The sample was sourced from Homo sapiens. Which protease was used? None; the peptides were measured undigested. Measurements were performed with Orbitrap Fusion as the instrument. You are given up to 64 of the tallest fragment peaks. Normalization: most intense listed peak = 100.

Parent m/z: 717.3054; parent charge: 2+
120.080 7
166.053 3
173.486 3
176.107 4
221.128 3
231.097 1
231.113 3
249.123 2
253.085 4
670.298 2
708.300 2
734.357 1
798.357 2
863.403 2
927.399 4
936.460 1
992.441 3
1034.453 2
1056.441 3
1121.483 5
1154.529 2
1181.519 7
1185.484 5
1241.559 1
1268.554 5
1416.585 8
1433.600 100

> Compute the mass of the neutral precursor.
1432.596 Da, which is the difference m/z − 1.00728 multiplied by 2.

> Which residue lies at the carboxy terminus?
Methionine, written M.

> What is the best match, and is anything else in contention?
FTEEEQRNFSM(ox), probability 0.99

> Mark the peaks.
120.080: immonium F; 166.053: y1; 221.128: a2; 231.113: b2-H2O; 249.123: b2; 253.085: y2; 670.298: y5; 708.300: precursor-H2O++; 734.357: y6-CH4SO; 798.357: y6; 863.403: y7-CH4SO; 927.399: y7; 992.441: y8-CH4SO; 1034.453: b8; 1056.441: y8; 1121.483: y9-CH4SO; 1181.519: b9; 1185.484: y9; 1268.554: b10; 1433.600: precursor

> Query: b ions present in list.
b2, b8, b9 and b10.

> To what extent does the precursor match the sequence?
Error +2.3 ppm vs. calculated m/z 717.3037.

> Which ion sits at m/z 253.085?
Ion: y2. m/z: 253.085. Corresponds to the last 2 residues (SM), charge 1+.